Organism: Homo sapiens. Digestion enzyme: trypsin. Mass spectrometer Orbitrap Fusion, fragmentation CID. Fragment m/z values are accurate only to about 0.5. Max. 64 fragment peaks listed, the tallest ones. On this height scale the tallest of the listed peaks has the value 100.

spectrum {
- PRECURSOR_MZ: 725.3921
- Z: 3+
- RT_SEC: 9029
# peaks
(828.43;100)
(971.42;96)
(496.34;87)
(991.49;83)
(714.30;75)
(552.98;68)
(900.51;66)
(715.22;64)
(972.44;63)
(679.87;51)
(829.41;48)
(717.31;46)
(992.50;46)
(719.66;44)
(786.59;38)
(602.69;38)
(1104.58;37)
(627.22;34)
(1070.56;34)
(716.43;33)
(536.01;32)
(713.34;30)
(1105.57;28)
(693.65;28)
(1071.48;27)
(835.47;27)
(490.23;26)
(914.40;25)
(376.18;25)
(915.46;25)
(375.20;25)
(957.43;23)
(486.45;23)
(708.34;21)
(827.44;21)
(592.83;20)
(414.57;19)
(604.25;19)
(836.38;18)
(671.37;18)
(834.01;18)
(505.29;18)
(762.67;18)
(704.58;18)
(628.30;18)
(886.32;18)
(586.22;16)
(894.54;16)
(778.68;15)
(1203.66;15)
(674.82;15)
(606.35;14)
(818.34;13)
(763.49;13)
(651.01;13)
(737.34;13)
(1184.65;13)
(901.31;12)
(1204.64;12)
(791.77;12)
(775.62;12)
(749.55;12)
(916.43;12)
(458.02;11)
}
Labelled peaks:
* 375.20 = y3 +ISR
* 490.23 = y4 +D
* 627.22 = y5 +H
* 714.30 = y6 +S
* 827.44 = y7 +L
* 914.40 = y8 +S
* 458.02 = y8 2+
* 971.42 = y9 +G
* 486.45 = y9 2+
* 1070.56 = y10 +V
* 536.01 = y10 2+
* 586.22 = b3 +[TMT6plex]-NLE
* 828.43 = b5 +EL
* 991.49 = b6 +Y
* 1104.58 = b7 +L
* 1203.66 = b8 +V
* 602.69 = b8 2+
* 674.82 = b10 2+ +GS
* 900.51 = b14 2+
* 957.43 = b15 2+ +I
* 834.01 = b13-H2O 2+
* 719.66 = p-H2O 3+
* 628.30 = y5 iso1
* 829.41 = b5 iso1
* 972.44 = y9 iso1
* 992.50 = b6 iso1
* 1071.48 = y10 iso1
* 1105.57 = b7 iso1
* 1204.64 = b8 iso1
Rank 1: [TMT6plex]-NLEELYLVGSLSHDISR
Certainty: 99%
Close rivals: -
Mods: a TMT 6/10/11-plex tag on the N-terminus
Theoretical neutral mass: 2173.1582 Da
Cleavages seen: 12 of 16
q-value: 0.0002
Protein match: Volume-regulated anion channel subunit LRRC8C (LRRC8C, Q8TDW0)
Position in protein: 515-531
Protein's organism: Homo sapiens
Observed mass: 2173.154 Da
Residues whose order the peaks leave open: N1-E3, E4-L5, S16-R17